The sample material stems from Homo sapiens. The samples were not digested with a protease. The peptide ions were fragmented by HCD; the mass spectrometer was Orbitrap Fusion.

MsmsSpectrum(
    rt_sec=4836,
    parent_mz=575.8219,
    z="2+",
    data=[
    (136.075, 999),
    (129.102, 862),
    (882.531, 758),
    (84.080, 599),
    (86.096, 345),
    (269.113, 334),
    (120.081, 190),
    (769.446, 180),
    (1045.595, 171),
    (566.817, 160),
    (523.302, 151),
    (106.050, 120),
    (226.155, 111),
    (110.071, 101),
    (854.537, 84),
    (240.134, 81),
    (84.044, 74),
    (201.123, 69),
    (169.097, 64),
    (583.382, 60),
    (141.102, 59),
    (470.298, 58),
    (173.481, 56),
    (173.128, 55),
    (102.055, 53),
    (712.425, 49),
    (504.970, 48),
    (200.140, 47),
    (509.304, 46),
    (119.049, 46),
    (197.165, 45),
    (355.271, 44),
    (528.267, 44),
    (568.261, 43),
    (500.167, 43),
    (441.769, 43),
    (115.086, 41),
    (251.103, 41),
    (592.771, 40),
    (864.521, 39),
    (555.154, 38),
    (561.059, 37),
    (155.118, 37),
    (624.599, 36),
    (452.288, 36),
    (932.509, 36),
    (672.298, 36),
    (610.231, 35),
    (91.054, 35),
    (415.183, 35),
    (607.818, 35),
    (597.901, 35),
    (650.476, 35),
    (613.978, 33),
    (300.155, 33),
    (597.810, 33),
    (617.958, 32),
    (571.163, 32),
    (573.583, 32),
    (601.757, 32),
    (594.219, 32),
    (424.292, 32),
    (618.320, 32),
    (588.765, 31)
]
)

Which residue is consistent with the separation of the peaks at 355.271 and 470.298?
Gap 115.027: aspartate (D), residue mass 115.027.

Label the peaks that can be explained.
ion	m/z
y1 +S	106.050
y2 +Y	269.113
y5 +EGL	568.261
b3 +KLL	355.271
b4 +D	470.298
b5 +I	583.382
b6 +E	712.425
b7 +G	769.446
b8 +L	882.531
b8²⁺	441.769
b9 +Y	1045.595
b9²⁺	523.302
y2-H2O	251.103
b4-H2O	452.288
b8-H2O	864.521
a8	854.537
precursor-H2O²⁺	566.817
IEG internal	300.155
DIEG internal	415.183
immonium E-H2O	84.044
immonium K-NH3	84.080
immonium L/I	86.096
immonium E	102.055
immonium Y	136.075

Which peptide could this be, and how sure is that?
{"KLLDIEGLYS": "very strong"}

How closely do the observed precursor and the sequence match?
The calculated m/z comes out at 575.8213, for an error of +1.0 ppm.

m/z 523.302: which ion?
Peak m/z 523.302 -> b9²⁺: the first 9 residues (KLLDIEGLY), charge 2+.

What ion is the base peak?
m/z 136.075, ion immonium Y, the immonium ion of tyrosine.

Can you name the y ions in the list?
y1, y2 and y5.